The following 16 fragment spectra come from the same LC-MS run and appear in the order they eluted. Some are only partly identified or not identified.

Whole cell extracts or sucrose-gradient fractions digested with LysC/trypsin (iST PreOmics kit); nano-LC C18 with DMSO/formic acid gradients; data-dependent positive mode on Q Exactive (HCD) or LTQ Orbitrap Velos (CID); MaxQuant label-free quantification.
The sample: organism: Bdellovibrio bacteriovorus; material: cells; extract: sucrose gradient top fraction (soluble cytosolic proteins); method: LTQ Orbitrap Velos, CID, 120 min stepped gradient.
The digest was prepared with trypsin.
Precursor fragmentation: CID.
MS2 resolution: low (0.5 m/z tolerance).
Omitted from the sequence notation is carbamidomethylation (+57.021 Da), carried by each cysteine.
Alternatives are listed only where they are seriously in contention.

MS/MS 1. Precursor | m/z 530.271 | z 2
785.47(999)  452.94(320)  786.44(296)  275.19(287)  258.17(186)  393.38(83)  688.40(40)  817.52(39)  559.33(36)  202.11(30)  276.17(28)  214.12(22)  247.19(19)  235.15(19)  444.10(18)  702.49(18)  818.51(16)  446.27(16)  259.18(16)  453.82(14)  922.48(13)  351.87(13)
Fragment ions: y5 = 559.33 | y6 +E = 688.40 | y7 +P = 785.47 | y7 2+ = 393.38 | b2 +HH = 275.19 | y8-H2O 2+ = 452.94 | b2-NH3 = 258.17 | a2 = 247.19 | y7 13C = 786.44
Possible sequences:
- HHPESSIPR | 99%
Calculated mass: 1058.5257 Da
Intensity explained: 90%
Cleavages seen: 3 of 8
Taxon: Bdellovibrio bacteriovorus
Order not shown by the fragments: S5-R9

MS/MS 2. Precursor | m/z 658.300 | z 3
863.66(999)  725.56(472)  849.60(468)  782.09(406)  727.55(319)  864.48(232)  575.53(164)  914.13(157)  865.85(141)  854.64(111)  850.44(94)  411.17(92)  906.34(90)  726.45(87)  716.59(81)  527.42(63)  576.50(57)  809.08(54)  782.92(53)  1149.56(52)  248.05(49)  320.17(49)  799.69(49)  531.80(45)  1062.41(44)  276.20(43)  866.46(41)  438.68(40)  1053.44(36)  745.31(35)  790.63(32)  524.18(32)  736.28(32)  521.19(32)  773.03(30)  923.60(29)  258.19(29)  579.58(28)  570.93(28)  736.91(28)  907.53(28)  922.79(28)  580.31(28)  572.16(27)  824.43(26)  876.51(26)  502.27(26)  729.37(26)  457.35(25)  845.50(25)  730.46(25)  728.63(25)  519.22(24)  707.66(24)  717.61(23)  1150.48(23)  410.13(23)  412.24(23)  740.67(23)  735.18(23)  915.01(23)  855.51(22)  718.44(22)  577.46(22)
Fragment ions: y2 +EK = 276.20 | y4 +PE = 502.27 | y6 +AR = 729.37 | y7 +F = 876.51 | y9 +GE = 1062.41 | y9 2+ = 531.80 | y10 +S = 1149.56 | y10 2+ = 575.53 | y12 2+ +YH = 725.56 | y13 2+ +L = 782.09 | y14 2+ +Y = 863.66 | b2 +SC = 248.05 | b3 +Y = 411.17 | b4 +L = 524.18 | b6 +YH = 824.43 | b12 2+ = 736.28 | b14 2+ +PE = 849.60 | b15 2+ +E = 914.13 | y2-H2O = 258.19 | y12-H2O 2+ = 716.59 | y14-H2O 2+ = 854.64 | b12-H2O 2+ = 727.55 | b3 13C = 412.24 | y10 13C = 1150.48
Possible sequences:
- SCYLYHSGEFARPEEK | 99%
Calculated mass: 1971.8785 Da
Intensity explained: 68%
Cleavages seen: 10 of 15
Taxon: Bdellovibrio bacteriovorus
Order not shown by the fragments: S1-C2, Y5-H6, G8-E9, A11-R12, P13-E14

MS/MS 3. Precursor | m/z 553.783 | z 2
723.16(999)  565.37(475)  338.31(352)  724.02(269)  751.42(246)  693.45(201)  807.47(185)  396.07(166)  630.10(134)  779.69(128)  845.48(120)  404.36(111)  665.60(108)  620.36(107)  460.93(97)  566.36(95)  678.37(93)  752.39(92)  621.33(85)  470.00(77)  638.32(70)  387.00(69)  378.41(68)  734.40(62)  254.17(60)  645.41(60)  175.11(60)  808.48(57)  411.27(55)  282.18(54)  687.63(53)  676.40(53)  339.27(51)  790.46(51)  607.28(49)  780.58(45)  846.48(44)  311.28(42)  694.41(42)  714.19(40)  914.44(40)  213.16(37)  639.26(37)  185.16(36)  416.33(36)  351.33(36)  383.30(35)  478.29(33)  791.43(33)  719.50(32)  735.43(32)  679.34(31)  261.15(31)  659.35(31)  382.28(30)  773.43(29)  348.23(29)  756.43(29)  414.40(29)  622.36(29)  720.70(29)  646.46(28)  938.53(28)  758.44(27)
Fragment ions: y1 +R = 175.11 | y2 +Y = 338.31 | y4 +NL = 565.37 | y5 +Q = 693.45 | y6 +N = 807.47 | y6 2+ = 404.36 | y7 2+ +I = 460.93 | b4 = 414.40 | y5-NH3 = 676.40 | y6-NH3 = 790.46 | b3-H2O = 282.18 | b6-H2O = 638.32 | b7-H2O = 751.42 | b8-H2O = 914.44 | y4 13C = 566.36 | y5 13C = 694.41 | y6-NH3 13C = 791.43 | y6 13C = 808.48
Possible sequences:
- EGINQNLYR | 99%
Calculated mass: 1105.5516 Da
Intensity explained: 38%
Cleavages seen: 6 of 8
Taxon: Bdellovibrio bacteriovorus
Order not shown by the fragments: E1-G2, N6-L7

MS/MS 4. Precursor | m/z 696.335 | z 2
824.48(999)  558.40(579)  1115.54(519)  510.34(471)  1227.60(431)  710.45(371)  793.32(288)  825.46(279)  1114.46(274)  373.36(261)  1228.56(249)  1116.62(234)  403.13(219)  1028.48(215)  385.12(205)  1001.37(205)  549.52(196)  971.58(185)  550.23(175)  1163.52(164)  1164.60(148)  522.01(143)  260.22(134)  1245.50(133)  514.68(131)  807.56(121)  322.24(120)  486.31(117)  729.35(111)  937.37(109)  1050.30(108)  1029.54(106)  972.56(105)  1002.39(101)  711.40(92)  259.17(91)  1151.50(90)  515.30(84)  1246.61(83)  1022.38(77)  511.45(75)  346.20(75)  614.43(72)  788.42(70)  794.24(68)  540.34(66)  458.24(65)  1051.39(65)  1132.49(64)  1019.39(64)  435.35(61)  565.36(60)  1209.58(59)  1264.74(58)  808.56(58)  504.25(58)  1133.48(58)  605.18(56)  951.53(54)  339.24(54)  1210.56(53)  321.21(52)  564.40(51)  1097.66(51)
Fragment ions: y2 +LK = 260.22 | y3 +L = 373.36 | y4 +H = 510.34 | y6 +EA = 710.45 | y7 +N = 824.48 | y8 +F = 971.58 | y8 2+ = 486.31 | y9 +G = 1028.48 | y10 +S = 1115.54 | y10 2+ = 558.40 | b9 = 1019.39 | b10 +L = 1132.49 | b11 +L = 1245.50 | y5-NH3 = 564.40 | y10-H2O = 1097.66 | b2-H2O = 259.17 | b3-H2O = 346.20 | b4-H2O = 403.13 | b5-H2O = 550.23 | b7-H2O = 793.32 | b9-H2O = 1001.37 | b10-H2O = 1114.46 | b11-H2O = 1227.60 | a5 = 540.34 | y4 13C = 511.45 | y6 13C = 711.40 | y7 13C = 825.46 | y8 13C = 972.56 | y9 13C = 1029.54 | y10 13C = 1116.62 | b10 13C = 1133.48 | b11 13C = 1246.61
Possible sequences:
- EM[+15.9949]SGFNEAHLLK | 99%
Calculated mass: 1390.6551 Da
Intensity explained: 69%
Cleavages seen: 9 of 11
Taxon: Bdellovibrio bacteriovorus
Order not shown by the fragments: E1-M2, E7-A8

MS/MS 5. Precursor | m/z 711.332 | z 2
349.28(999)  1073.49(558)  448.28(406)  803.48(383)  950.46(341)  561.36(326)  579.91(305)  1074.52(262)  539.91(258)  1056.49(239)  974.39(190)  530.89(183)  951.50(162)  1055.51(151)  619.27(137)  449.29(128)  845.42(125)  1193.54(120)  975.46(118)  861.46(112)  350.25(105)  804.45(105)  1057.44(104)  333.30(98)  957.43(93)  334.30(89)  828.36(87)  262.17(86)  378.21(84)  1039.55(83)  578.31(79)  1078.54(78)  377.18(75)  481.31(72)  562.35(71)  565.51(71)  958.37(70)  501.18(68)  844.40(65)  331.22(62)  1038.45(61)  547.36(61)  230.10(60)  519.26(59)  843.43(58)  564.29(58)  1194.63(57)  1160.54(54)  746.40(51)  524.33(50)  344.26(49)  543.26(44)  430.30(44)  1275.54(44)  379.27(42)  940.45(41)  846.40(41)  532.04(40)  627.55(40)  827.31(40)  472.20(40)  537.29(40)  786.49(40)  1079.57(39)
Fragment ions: y2 +DK = 262.17 | y3 +S = 349.28 | y4 +V = 448.28 | y5 +L = 561.36 | y7 +NQ = 803.48 | y8 +M[+15.9949] = 950.46 | y9 +Q = 1078.54 | y9 2+ = 539.91 | y10 +D = 1193.54 | b3 +DLD = 344.26 | b4 +Q = 472.20 | b5 +M[+15.9949] = 619.27 | b7 +NQ = 861.46 | b8 +L = 974.39 | b9 +V = 1073.49 | b10 +S = 1160.54 | b11 +D = 1275.54 | y3-H2O = 331.22 | y4-H2O = 430.30 | y5-H2O = 543.26 | y7-NH3 = 786.49 | y9-H2O 2+ = 530.89 | b7-H2O = 843.43 | b7-NH3 = 844.40 | b8-NH3 = 957.43 | b9-H2O = 1055.51 | b9-NH3 = 1056.49 | y3 13C = 350.25 | y4 13C = 449.29 | y5 13C = 562.35 | y7 13C = 804.45 | y8 13C = 951.50 | b8-NH3 13C = 958.37 | b8 13C = 975.46 | b9-NH3 13C = 1057.44 | b9 13C = 1074.52 | y9 13C = 1079.57 | y10 13C = 1194.63
Possible sequences:
- DLDQM[+15.9949]NQLVSDK | 99%
Calculated mass: 1420.6504 Da
Intensity explained: 77%
Cleavages seen: 9 of 11
Taxon: Bdellovibrio bacteriovorus
Order not shown by the fragments: D1-L2, N6-Q7

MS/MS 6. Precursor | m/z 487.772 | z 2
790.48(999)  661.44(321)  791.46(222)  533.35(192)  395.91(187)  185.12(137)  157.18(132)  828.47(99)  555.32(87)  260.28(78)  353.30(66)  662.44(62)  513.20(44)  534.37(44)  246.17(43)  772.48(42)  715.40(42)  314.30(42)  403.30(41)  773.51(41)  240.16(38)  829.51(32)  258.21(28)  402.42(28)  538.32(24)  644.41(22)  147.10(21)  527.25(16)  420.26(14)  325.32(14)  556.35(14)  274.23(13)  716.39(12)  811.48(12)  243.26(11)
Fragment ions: y1 +K = 147.10 | y2 +L = 260.28 | y3 +C = 420.26 | y4 +L = 533.35 | y5 +Q = 661.44 | y6 +E = 790.48 | y6 2+ = 395.91 | b2 +AI = 185.12 | b3 +E = 314.30 | b5 +QL = 555.32 | b6 +C = 715.40 | b7 +L = 828.47 | y2-NH3 = 243.26 | y3-H2O = 402.42 | y3-NH3 = 403.30 | y5-NH3 = 644.41 | y6-H2O = 772.48 | b5-NH3 = 538.32 | b7-NH3 = 811.48 | a2 = 157.18 | y4 13C = 534.37 | b5 13C = 556.35 | y5 13C = 662.44 | b6 13C = 716.39 | y6 13C = 791.46 | b7 13C = 829.51
Possible sequences:
- AIEQLCLK | 99%
Calculated mass: 973.5267 Da
Intensity explained: 91%
Cleavages seen: 6 of 7
Order not shown by the fragments: A1-I2

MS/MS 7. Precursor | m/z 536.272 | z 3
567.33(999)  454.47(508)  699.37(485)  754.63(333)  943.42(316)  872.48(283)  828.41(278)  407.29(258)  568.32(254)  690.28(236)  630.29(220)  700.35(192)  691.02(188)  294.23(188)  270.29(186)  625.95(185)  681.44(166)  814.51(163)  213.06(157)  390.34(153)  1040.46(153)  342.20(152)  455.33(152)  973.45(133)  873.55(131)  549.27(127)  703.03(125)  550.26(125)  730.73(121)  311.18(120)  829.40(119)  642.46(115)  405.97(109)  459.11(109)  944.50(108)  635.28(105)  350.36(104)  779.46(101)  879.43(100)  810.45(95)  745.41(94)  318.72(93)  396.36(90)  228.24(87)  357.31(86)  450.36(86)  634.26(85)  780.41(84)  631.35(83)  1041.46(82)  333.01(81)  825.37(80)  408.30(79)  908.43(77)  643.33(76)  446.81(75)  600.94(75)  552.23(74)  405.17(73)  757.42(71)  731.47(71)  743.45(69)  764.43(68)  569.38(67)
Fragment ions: y2 +M[+15.9949]K = 294.23 | y3 +L = 407.29 | y5 +YE = 699.37 | y5 2+ = 350.36 | y6 +E = 828.41 | y7 +D = 943.42 | y8 +P = 1040.46 | y10 2+ +PL = 625.95 | y11 2+ +E = 690.28 | y12 2+ +K = 754.63 | b2 +VK = 228.24 | b3 +E = 357.31 | b5 +PL = 567.33 | b6 2+ +P = 333.01 | b7 +D = 779.46 | b7 2+ = 390.34 | b8 +E = 908.43 | b10 2+ +YE = 600.94 | b8 2+ or b4 = 454.47 | y11-H2O 2+ or y5-H2O = 681.44 | y3 13C = 408.30 | b5 13C = 568.32 | y5 13C = 700.35 | y6 13C = 829.40 | y7 13C = 944.50 | y8 13C = 1041.46
Possible sequences:
- VKEPLPDEYELM[+15.9949]K | 99%
Calculated mass: 1605.7960 Da
Intensity explained: 57%
Cleavages seen: 9 of 12
Order not shown by the fragments: P4-L5, Y9-E10, M12-K13

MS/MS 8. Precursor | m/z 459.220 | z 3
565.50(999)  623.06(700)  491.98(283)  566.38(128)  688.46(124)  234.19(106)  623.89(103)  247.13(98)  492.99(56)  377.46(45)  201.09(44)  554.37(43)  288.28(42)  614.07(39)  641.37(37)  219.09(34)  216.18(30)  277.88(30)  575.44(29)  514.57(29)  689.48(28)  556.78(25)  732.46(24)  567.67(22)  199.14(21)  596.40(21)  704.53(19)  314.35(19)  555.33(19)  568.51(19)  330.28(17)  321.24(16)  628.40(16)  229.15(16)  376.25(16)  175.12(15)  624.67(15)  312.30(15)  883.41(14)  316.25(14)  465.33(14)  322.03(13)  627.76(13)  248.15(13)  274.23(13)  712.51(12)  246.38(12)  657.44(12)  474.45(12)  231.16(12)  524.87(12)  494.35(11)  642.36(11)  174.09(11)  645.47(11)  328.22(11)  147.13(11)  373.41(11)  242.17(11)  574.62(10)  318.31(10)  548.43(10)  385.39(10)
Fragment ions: y2 +LR = 288.28 | y4 +HE = 554.37 | y4 2+ = 277.88 | y5 +S = 641.37 | y9 2+ = 491.98 | y10 2+ +F = 565.50 | y11 2+ +D = 623.06 | b2 +MD = 247.13 | a2 = 219.09 | y4 13C = 555.33 | y5 13C = 642.36
Possible sequences:
- MDFVGNASHELR | 99%
Calculated mass: 1374.6350 Da
Intensity explained: 63%
Cleavages seen: 6 of 11
Taxon: Bdellovibrio bacteriovorus
Order not shown by the fragments: V4-A7, H9-E10, L11-R12

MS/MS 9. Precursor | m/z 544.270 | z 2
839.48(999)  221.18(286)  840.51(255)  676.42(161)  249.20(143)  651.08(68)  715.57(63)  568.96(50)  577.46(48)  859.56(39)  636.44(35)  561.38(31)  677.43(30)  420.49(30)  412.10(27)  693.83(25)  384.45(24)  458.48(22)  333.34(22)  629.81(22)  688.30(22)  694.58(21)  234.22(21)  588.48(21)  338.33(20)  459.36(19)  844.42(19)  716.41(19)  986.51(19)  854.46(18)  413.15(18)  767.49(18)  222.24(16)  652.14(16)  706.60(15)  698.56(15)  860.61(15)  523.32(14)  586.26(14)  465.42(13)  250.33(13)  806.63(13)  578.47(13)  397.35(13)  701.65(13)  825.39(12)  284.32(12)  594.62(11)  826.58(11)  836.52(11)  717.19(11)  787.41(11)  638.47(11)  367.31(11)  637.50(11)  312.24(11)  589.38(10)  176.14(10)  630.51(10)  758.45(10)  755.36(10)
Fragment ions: y2 +SK = 234.22 | y3 +V = 333.34 | y5 +EV = 561.38 | y6 +D = 676.42 | y7 +Y = 839.48 | y7 2+ = 420.49 | b2 +TF = 249.20 | b3 +Y = 412.10 | a2 = 221.18 | y6 13C = 677.43 | y7 13C = 840.51
Possible sequences:
- TFYDEVVSK | 99%
Calculated mass: 1086.5233 Da
Intensity explained: 67%
Cleavages seen: 5 of 8
Order not shown by the fragments: T1-F2, E5-V6, S8-K9

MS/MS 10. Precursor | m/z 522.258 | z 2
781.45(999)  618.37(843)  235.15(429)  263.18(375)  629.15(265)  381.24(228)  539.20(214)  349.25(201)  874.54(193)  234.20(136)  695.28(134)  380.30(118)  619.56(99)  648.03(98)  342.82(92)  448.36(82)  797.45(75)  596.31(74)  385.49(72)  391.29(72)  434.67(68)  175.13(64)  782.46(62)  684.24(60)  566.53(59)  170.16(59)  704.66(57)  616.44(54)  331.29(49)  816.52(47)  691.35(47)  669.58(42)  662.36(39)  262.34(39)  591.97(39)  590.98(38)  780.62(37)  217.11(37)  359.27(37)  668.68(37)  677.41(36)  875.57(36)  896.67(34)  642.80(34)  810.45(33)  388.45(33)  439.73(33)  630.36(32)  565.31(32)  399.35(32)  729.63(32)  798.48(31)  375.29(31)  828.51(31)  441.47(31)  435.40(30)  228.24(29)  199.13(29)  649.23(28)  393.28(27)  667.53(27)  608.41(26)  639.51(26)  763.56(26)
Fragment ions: y2 +SK = 234.20 | y3 +D = 349.25 | y4 +V = 448.36 | y6 +LG = 618.37 | y7 +Y = 781.45 | b2 +DF = 263.18 | b4 +YL = 539.20 | b5 +G = 596.31 | b6 +V = 695.28 | b7 +D = 810.45 | y2-NH3 = 217.11 | y3-H2O = 331.29 | b6-H2O = 677.41 | a2 = 235.15 | y6 13C = 619.56
Possible sequences:
- DFYLGVDSK | 99%
Calculated mass: 1042.4971 Da
Intensity explained: 57%
Cleavages seen: 6 of 8
Taxon: Bdellovibrio bacteriovorus
Order not shown by the fragments: D1-F2, S8-K9

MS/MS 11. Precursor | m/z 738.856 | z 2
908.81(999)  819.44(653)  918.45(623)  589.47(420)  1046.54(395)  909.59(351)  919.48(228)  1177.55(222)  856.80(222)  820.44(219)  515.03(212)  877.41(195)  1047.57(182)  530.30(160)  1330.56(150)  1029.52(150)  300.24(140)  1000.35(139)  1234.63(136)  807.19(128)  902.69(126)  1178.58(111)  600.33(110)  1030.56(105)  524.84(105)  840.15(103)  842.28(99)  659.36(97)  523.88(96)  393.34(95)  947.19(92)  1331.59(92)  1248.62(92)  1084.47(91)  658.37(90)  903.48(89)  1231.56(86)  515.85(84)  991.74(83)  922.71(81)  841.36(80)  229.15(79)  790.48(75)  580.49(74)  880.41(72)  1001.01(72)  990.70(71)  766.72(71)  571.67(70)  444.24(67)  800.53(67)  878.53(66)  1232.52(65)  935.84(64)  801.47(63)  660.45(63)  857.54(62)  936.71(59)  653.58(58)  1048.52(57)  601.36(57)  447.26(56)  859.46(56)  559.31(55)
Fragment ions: y3 +FVK = 393.34 | y4 +H = 530.30 | y5 +E = 659.36 | y6 +C = 819.44 | y7 +V = 918.45 | y8 +Q = 1046.54 | y8 2+ = 523.88 | y9 +M = 1177.55 | y9 2+ = 589.47 | y10 +A = 1248.62 | b3 +DLA = 300.24 | b5 +MQ = 559.31 | b6 +V = 658.37 | b9 +CEH = 1084.47 | b10 +F = 1231.56 | b11 +V = 1330.56 | y8-NH3 = 1029.52 | y6 13C = 820.44 | y7 13C = 919.48 | y8-NH3 13C = 1030.56 | y8 13C = 1047.57 | y9 13C = 1178.58 | b10 13C = 1232.52 | b11 13C = 1331.59
Possible sequences:
- DLAMQVCEHFVK | 99%
Calculated mass: 1475.6901 Da
Intensity explained: 49%
Cleavages seen: 10 of 11
Taxon: Bdellovibrio bacteriovorus
Order not shown by the fragments: D1-L2

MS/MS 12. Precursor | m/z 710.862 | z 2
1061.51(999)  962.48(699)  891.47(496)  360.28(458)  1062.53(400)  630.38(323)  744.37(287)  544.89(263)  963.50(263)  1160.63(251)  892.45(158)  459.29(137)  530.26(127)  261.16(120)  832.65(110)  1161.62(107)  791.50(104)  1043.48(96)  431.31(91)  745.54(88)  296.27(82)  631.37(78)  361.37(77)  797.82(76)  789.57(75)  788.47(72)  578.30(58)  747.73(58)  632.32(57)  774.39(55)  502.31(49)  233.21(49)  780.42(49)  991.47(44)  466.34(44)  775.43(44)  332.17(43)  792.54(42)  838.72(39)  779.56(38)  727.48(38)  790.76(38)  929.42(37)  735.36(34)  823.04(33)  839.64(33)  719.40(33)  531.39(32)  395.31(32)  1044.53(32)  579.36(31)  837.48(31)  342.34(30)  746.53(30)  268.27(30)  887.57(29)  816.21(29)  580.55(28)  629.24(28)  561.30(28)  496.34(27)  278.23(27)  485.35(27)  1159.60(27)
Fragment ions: y6 = 630.38 | y7 +N = 744.37 | y8 +F = 891.47 | y9 +A = 962.48 | y10 +V = 1061.51 | y11 +V = 1160.63 | b2 +M[+15.9949]L = 261.16 | b3 +V = 360.28 | b4 +V = 459.29 | b5 +A = 530.26 | b7 +FN = 791.50 | b11 = 1159.60 | b3-H2O = 342.34 | b7-NH3 = 774.39 | b10-NH3 = 1043.48 | a2 = 233.21 | a3 = 332.17 | a4 = 431.31 | a5 = 502.31 | y6 13C = 631.37 | y7 13C = 745.54 | b7 13C = 792.54 | y8 13C = 892.45 | y9 13C = 963.50 | y10 13C = 1062.53 | y11 13C = 1161.62
Possible sequences:
- M[+15.9949]LVVAFNPGDVDK | 99%
Calculated mass: 1419.7068 Da
Intensity explained: 75%
Cleavages seen: 7 of 12
Taxon: Bdellovibrio bacteriovorus
Order not shown by the fragments: M1-L2, P8-V11, D12-K13

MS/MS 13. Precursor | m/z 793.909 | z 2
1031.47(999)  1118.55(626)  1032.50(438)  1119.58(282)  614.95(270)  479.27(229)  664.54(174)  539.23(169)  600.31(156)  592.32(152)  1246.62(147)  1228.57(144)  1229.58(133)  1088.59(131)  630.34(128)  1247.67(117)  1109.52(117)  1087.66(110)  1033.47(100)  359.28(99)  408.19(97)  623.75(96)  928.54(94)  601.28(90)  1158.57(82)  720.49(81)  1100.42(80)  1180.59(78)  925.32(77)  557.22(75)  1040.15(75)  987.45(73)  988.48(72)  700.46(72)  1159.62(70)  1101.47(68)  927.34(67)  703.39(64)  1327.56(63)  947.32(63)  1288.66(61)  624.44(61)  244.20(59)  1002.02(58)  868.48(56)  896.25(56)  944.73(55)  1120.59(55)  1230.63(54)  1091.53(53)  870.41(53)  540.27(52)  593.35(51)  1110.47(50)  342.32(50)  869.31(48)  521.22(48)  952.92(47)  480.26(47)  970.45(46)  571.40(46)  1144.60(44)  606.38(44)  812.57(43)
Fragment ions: y2 +PK = 244.20 | y3 +D = 359.28 | y5 +LQ = 600.31 | y7 +IV = 812.57 | y9 +CD = 1087.66 | y10 +A = 1158.57 | b9 = 987.45 | b10 +L = 1100.42 | b11 +Q = 1228.57 | b8-H2O = 870.41 | b9-NH3 = 970.45 | b10 13C = 1101.47 | y10 13C = 1159.62 | b11 13C = 1229.58
Possible sequences:
- SLVEACDIVLQDPK | 90%
Calculated mass: 1585.8022 Da
Intensity explained: 16%
Cleavages seen: 7 of 13
Taxon: Bdellovibrio bacteriovorus
Order not shown by the fragments: S1-E4, C6-D7, I8-V9, P13-K14

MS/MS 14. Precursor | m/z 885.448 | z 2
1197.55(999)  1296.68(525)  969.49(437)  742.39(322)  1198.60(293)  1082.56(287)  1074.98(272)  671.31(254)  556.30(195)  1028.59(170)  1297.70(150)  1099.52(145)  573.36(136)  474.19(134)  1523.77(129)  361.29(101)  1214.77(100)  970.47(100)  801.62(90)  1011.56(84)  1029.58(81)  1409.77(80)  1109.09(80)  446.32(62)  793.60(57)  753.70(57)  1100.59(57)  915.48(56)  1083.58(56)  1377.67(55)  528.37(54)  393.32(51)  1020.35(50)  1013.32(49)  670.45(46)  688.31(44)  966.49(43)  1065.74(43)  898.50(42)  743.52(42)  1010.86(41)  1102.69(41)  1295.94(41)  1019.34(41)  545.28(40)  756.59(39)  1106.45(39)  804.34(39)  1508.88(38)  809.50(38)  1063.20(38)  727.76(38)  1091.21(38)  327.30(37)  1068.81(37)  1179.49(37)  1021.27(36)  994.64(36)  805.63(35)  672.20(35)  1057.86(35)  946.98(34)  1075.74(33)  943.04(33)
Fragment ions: y3 +MDK = 393.32 | y4 +Y = 556.30 | y5 +D = 671.31 | y6 +A = 742.39 | y8 +NI = 969.49 | y9 +L = 1082.56 | y10 +D = 1197.55 | y11 +V = 1296.68 | y12 +L = 1409.77 | y13 +N = 1523.77 | b3 +FVN = 361.29 | b4 +L = 474.19 | b5 +V = 573.36 | b6 +D = 688.31 | b7 +L = 801.62 | b8 +N = 915.48 | b9 +I = 1028.59 | b10 +A = 1099.52 | b11 +D = 1214.77 | b12 +Y = 1377.67 | b13 +M = 1508.88 | y10-H2O = 1179.49 | b6-H2O = 670.45 | b8-NH3 = 898.50 | b9-NH3 = 1011.56 | a4 = 446.32 | y5 13C = 672.20 | y6 13C = 743.52 | y8 13C = 970.47 | b9 13C = 1029.58 | y9 13C = 1083.58 | b10 13C = 1100.59 | y10 13C = 1198.60 | y11 13C = 1297.70
Possible sequences:
- FVNLVDLNIADYMDK | 99%
Calculated mass: 1768.8706 Da
Intensity explained: 78%
Cleavages seen: 12 of 14
Taxon: Escherichia coli
Order not shown by the fragments: F1-V2, D14-K15

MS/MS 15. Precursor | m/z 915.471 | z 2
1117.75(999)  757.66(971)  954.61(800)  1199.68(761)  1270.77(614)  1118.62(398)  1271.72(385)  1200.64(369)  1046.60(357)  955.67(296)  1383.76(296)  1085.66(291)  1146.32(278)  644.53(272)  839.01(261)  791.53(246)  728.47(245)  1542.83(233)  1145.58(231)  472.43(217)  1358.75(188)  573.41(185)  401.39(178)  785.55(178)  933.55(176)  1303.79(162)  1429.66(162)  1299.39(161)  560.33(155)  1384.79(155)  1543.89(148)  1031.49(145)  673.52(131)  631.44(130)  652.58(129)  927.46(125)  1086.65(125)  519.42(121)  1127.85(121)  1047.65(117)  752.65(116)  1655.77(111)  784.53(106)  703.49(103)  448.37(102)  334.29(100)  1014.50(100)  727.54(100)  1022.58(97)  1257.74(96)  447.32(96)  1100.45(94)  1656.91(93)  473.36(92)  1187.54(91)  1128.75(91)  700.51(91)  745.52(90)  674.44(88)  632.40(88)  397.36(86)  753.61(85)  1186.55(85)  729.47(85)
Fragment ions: y3 +ILR = 401.39 | y4 +A = 472.43 | y5 +T = 573.41 | y6 +A = 644.53 | y7 +M[+15.9949] = 791.53 | y8 +Y = 954.61 | y9 +M = 1085.66 | y10 +N = 1199.68 | y11 +A = 1270.77 | y12 +L = 1383.76 | b3 +FAD = 334.29 | b4 +I = 447.32 | b5 +L = 560.33 | b6 +A = 631.44 | b7 +N = 745.52 | b10 +MYM[+15.9949] = 1186.55 | b11 +A = 1257.74 | b12 +T = 1358.75 | b13 +A = 1429.66 | b14 +I = 1542.83 | b15 +L = 1655.77 | b7-H2O = 727.54 | b7-NH3 = 728.47 | b9-NH3 = 1022.58 | y4 13C = 473.36 | b7-NH3 13C = 729.47 | y8 13C = 955.67 | y9 13C = 1086.65 | y10 13C = 1200.64 | y11 13C = 1271.72 | y12 13C = 1384.79 | b14 13C = 1543.89 | b15 13C = 1656.91
Possible sequences:
- FADILANMYM[+15.9949]ATAILR | 99%
Calculated mass: 1828.9216 Da
Intensity explained: 54%
Cleavages seen: 13 of 15
Taxon: Bdellovibrio bacteriovorus
Order not shown by the fragments: F1-D3

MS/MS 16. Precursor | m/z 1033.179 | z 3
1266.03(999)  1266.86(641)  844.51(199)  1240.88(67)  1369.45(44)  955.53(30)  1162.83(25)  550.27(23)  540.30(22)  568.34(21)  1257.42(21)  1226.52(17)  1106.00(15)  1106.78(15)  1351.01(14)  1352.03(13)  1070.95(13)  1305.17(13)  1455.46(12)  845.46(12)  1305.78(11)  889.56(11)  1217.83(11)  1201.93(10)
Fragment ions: y23 2+ = 1266.03 | y23 3+ = 844.51 | y26 3+ +YGI = 955.53 | b5 = 568.34 | b5-H2O = 550.27 | a5 = 540.30
Possible sequences:
- FSYGIPPQSYGELAFVQHMIASLNENGK | 60%
- something unlisted | 40%